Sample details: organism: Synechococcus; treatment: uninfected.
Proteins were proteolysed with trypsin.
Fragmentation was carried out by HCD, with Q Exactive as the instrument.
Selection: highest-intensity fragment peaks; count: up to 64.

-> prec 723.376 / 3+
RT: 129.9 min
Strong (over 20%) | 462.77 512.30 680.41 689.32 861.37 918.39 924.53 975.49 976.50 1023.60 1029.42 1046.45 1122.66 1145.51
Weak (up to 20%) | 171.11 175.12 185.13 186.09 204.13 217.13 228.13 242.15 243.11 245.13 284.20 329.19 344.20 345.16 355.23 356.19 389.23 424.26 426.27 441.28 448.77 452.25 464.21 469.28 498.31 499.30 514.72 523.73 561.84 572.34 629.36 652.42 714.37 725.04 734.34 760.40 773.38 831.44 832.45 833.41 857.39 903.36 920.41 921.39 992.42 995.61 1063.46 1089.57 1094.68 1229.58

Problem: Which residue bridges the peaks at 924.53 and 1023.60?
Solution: The peaks are 99.07 apart, matching valine (V) with residue mass 99.07.

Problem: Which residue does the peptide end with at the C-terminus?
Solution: Arginine, R.

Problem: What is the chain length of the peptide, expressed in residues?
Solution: 20 residues in total.

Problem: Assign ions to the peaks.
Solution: 175.12 y1 +R; 464.21 y4 +SSD; 689.32 y6 +PQ; 345.16 y6 2+; 861.37 y8 +GD; 918.39 y9 +G; 1046.45 y10 +Q; 523.73 y10 2+; 1145.51 y11 +V; 680.41 b6; 389.23 b7 2+ +P; 924.53 b8 +F; 462.77 b8 2+; 1023.60 b9 +V; 512.30 b9 2+; 1122.66 b10 +V; 561.84 b10 2+; 1029.42 y10-NH3; 514.72 y10-H2O 2+; 995.61 a9; 1094.68 a10; 186.09 internal QG; 217.13 internal PF-CO; 228.13 internal VQ; 243.11 internal QGG; 245.13 internal PF; 344.20 internal VPF

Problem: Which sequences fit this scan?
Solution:
1. VVREPVPFVVQGGDPQSSDR (0.99)
Likely interfering peptide: LGANIGSAMGPTGLGK (2+, m/z 722.38): 171.11 b2; 204.13 y2; 242.15 b3; 356.19 b4; 469.28 b5; 572.34 y6; 629.36 y7; 760.40 y8; 831.44 y9; 975.49 y11